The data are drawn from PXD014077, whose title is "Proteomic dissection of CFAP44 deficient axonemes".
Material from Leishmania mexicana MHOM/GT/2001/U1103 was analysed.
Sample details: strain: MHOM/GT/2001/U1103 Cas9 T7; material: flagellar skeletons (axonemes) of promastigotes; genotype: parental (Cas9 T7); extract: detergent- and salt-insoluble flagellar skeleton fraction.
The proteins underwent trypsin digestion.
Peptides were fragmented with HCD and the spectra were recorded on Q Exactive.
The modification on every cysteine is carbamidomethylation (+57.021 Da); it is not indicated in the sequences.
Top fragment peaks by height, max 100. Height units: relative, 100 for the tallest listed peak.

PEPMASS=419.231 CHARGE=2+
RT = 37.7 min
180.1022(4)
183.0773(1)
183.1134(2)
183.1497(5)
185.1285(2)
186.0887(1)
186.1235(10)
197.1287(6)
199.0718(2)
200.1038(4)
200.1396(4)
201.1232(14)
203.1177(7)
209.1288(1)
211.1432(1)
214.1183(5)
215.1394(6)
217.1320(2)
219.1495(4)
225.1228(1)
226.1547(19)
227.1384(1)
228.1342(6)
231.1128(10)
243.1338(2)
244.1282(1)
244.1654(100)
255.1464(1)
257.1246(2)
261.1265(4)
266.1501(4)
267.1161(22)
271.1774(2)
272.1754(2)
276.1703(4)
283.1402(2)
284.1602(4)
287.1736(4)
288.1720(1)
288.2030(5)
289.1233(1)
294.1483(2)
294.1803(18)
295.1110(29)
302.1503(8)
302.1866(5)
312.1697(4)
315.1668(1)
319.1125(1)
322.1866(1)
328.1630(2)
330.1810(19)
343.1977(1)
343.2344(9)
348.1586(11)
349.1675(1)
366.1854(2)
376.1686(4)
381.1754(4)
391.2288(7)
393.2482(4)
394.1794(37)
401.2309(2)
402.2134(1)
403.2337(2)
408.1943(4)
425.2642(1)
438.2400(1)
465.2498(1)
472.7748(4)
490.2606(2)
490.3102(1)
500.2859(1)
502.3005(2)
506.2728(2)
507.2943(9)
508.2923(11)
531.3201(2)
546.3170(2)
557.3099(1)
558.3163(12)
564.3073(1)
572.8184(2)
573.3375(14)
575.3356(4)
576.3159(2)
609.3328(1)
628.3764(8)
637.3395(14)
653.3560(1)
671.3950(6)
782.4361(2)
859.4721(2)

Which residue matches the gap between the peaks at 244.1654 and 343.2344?
Here the gap is 99.0690, a match for valine (V) with its residue mass of 99.0684.

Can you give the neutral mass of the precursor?
836.447 Da, obtained as 2 × (m/z − 1.00728).

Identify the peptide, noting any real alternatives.
SIM(+15.99)FVPK - 98%

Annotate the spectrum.
244.1654,y2
394.1794,int(M(+15.99)FV)
226.1547,y2-H2O
201.1232,b2
637.3395,y5
573.3375,y5-CH4SO
348.1586,b3
343.2344,y3
284.1602,b3-CH4SO
408.1943,int(IM(+15.99)F)
183.1134,b2-H2O
227.1384,y2-NH3

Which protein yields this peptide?
Heat shock protein 83-1 (LMXM_32_0312, E9B3L2), residues 311 to 317.

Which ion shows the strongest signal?
m/z 244.1654 = y2; the last 2 residues (PK), charge 1+.

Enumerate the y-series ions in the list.
y2, y3 and y5.

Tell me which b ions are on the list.
b2 and b3.